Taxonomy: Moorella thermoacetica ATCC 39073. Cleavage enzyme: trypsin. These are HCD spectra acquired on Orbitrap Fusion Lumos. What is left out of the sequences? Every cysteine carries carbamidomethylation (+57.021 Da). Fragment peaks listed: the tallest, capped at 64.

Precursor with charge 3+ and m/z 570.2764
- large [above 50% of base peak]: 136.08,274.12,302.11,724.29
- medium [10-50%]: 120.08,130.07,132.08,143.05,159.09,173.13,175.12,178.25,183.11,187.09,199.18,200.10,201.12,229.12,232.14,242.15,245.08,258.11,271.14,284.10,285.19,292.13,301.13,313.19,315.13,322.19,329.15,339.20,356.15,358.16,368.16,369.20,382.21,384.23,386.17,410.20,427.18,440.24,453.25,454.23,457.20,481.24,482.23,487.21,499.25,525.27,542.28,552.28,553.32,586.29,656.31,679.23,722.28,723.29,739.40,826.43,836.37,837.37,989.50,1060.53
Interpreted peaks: y1 +R at 175.12, y2 +G at 232.14, y3 +H at 369.20, y4 +A at 440.24, y5 +I at 553.32, y6 +W at 739.40, y7 +S at 826.43, y8 +Y at 989.50, y9 +A at 1060.53, b2 +LD at 229.12, b3 +E at 358.16, y10-NH3^2 at 586.29, a2 at 201.12, internal IAH at 322.19, imm. Y at 136.08, imm. W at 159.09
Candidate: LDEYQAYSWIAHGR, confident
Matched intensity: 29%
Order taken from the database: L1-D2, Y4-Q5